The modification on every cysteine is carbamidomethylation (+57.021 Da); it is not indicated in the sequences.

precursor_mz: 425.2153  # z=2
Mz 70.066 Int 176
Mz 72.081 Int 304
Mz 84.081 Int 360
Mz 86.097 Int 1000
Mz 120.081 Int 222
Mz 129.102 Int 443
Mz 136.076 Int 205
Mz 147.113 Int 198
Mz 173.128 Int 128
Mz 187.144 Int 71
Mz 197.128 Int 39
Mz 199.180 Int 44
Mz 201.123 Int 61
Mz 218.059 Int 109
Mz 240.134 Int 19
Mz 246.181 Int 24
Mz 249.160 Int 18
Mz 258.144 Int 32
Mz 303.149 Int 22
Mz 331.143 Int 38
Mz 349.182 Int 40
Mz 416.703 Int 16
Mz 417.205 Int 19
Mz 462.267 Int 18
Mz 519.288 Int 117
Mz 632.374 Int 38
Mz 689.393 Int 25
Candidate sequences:
1. CGLGISSR, probability 0.90
Error: -1.6 ppm
Cleavages seen: 5 of 7
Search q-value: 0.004
Observed mass: 848.416 Da
Residues the ladder does not order: S6-R8
Explained peaks:
Mz 70.066 Int 176 unknown
Mz 72.081 Int 304 unknown
Mz 84.081 Int 360 unknown
Mz 86.097 Int 1000 immonium L/I
Mz 120.081 Int 222 unknown
Mz 129.102 Int 443 unknown
Mz 136.076 Int 205 unknown
Mz 147.113 Int 198 unknown
Mz 173.128 Int 128 unknown
Mz 187.144 Int 71 unknown
Mz 197.128 Int 39 unknown
Mz 199.180 Int 44 unknown
Mz 201.123 Int 61 unknown
Mz 218.059 Int 109 b2
Mz 240.134 Int 19 GIS-H2O internal
Mz 246.181 Int 24 unknown
Mz 249.160 Int 18 unknown
Mz 258.144 Int 32 GIS internal
Mz 303.149 Int 22 a3
Mz 331.143 Int 38 b3
Mz 349.182 Int 40 y3
Mz 416.703 Int 16 p-NH3^2
Mz 417.205 Int 19 unknown
Mz 462.267 Int 18 y4
Mz 519.288 Int 117 y5
Mz 632.374 Int 38 y6
Mz 689.393 Int 25 y7

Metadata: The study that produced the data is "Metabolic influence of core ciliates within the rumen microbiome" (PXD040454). The sample analysed here came from Capra hircus. Genome-centric metaproteomics of rumen fluid from lactating cattle and goats fed a control diet or a diet supplemented with corn oil and wheat starch, to describe the metabolic niches of rumen protozoa (ciliates) relative to bacteria and their link to methane emission. This dataset holds goat rumen fluid metaproteomes. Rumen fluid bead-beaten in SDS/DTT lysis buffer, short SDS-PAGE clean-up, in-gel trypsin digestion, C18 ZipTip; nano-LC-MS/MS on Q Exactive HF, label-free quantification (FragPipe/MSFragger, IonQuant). Experimental condition: material: rumen fluid. Enzymatic digestion was performed using trypsin. Spectra from Q Exactive HF.